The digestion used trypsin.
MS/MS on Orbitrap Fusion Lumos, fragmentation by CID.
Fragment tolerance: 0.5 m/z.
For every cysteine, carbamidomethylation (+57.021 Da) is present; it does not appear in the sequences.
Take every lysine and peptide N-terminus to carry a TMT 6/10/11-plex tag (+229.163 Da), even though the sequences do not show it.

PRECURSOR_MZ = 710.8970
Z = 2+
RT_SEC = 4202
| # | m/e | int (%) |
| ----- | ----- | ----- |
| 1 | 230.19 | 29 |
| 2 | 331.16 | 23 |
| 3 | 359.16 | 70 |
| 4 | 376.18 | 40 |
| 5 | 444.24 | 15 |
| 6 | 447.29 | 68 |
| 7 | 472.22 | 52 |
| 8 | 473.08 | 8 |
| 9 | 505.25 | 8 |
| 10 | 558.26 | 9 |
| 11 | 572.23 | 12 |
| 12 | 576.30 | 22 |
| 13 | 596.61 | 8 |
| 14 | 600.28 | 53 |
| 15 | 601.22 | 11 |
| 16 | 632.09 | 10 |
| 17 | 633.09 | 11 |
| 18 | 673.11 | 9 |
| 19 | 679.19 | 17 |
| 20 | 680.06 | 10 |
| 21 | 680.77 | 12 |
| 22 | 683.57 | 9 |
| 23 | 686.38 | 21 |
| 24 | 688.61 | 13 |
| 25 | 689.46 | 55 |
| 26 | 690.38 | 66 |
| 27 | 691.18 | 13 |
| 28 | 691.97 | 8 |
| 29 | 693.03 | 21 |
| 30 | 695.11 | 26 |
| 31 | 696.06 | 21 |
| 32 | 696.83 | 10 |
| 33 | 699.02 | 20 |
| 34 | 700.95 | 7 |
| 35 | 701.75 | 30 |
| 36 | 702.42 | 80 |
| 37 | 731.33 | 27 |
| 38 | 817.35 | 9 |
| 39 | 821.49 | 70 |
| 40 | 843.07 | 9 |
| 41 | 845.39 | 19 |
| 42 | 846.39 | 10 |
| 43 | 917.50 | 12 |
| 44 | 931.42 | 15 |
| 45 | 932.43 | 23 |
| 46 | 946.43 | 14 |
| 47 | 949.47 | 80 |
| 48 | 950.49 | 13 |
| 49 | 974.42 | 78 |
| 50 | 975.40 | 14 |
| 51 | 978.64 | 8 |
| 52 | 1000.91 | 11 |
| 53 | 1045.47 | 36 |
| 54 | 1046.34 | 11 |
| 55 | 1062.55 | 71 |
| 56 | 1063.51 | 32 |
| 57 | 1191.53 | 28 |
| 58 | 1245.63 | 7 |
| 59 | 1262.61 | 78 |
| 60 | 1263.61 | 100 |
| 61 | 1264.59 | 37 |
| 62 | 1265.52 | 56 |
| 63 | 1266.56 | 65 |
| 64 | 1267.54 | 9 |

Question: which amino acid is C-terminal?
K (lysine).

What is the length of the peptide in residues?
8 residues.

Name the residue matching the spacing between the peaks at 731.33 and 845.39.
Taking the difference yields 114.06, in agreement with asparagine (N), residue mass 114.04.

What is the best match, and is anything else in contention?
EIQMNEAK (99%)

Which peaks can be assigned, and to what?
[(331.16, "a1"), (359.16, "b1"), (376.18, "y1"), (444.24, "a2"), (447.29, "y2"), (472.22, "b2"), (473.08, "b2 isotope"), (558.26, "y3-H2O"), (572.23, "a3"), (576.30, "y3"), (600.28, "b3"), (601.22, "b3 isotope"), (690.38, "y4"), (701.75, "precursor-H2O++"), (731.33, "b4"), (817.35, "a5"), (821.49, "y5"), (845.39, "b5"), (846.39, "b5 isotope"), (931.42, "y6-H2O"), (932.43, "y6-NH3"), (946.43, "a6"), (949.47, "y6"), (950.49, "y6 isotope"), (974.42, "b6"), (975.40, "b6 isotope"), (1045.47, "b7"), (1046.34, "b7 isotope"), (1062.55, "y7"), (1063.51, "y7 isotope")]

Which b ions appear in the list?
b1, b2, b3, b4, b5, b6 and b7.